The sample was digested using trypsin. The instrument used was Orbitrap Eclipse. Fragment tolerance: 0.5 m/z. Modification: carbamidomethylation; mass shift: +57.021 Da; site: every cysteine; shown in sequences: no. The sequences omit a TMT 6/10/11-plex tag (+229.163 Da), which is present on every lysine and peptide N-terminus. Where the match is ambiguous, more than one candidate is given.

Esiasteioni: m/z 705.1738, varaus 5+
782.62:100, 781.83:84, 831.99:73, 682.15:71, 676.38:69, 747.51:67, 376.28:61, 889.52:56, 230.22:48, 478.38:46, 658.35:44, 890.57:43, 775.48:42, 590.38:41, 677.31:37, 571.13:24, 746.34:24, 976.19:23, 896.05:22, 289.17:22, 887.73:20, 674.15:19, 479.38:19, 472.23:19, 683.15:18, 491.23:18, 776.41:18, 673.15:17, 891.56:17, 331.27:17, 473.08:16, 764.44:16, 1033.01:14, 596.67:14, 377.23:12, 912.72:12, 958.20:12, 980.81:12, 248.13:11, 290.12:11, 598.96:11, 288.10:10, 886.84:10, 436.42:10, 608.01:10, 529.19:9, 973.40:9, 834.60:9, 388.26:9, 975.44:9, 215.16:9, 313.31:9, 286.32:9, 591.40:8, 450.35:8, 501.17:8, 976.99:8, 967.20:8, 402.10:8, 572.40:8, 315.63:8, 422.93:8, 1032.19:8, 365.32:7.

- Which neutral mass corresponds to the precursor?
  A neutral mass of 3520.833 Da follows from (m/z − 1.00728) × 5.

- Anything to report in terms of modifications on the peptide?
  No modification to report.

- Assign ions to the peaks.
  376.28 y(1) +K, 491.23 y(2) +D, 590.38 y(3) +V, 834.60 y(5) +ED, 682.15 y(8)(2+) +GNK, 975.44 y(13)(2+), 1032.19 y(14)(2+) +I, 331.27 b(1) +T, 478.38 b(2) +F, 676.38 b(4) +PT, 775.48 b(5) +V, 889.52 b(6) +N, 980.81 b(16)(2+), 572.40 y(3)-H2O, 658.35 b(4)-H2O, 450.35 a(2), 747.51 a(5), 377.23 y(1) iso1, 479.38 b(2) iso1, 591.40 y(3) iso1, 677.31 b(4) iso1, 776.41 b(5) iso1

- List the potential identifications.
  * TFPTVNPSTGEVICQVAEGNKEDVDK (99%)

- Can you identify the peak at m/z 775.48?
  Assignment for m/z 775.48: b(5), i.e. the first 5 residues (TFPTV), charge 1+.

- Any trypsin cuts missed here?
  Yes, 1; the enzyme did not cut after K21.

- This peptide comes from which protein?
  Aldehyde dehydrogenase, mitochondrial (Aldh2, P47738), residues 55 to 80.

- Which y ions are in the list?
  y1, y2, y3, y5, y8, y13 and y14.